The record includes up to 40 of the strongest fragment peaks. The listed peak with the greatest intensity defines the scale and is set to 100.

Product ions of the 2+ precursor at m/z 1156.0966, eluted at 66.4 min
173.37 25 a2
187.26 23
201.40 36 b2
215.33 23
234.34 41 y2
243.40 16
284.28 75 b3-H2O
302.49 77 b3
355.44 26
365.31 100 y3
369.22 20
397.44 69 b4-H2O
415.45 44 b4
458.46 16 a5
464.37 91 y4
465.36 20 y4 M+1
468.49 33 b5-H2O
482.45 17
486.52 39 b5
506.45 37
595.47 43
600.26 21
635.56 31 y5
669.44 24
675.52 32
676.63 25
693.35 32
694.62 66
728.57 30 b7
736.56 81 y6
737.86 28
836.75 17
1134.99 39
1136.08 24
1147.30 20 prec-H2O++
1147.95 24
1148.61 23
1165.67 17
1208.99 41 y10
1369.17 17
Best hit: SITIANQTNC[+57.0215]PLYVTK[+43.0058]VMSK [85%]
Modified residues: carbamidomethylation on C10 and carbamylation on K16; Molecular formula: C99H167N27O32S2; Theoretical neutral mass: 2310.1712 Da; Share of listed intensity explained: 59%; Bond coverage: 11 of 19; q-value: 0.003; Protein: Dihydropyrimidinase-related protein 2 (Dpysl2, O08553); Location: 239-258; Species: Mus musculus; Order not shown by the fragments: S1-I2, N6-Q7, T8-C10, P11-V14, S19-K20

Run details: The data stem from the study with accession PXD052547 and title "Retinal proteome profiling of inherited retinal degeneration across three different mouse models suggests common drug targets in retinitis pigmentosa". The sample material stems from Mus musculus. Sample details: material: retina; genotype: RhoP23H/WT heterozygous; health: retinitis pigmentosa model (autosomal dominant). Enzyme used for proteolysis: trypsin. MS instrument: Orbitrap Fusion Lumos | fragmentation: HCD. Low-resolution MS/MS; allow 0.5 m/z on fragment masses.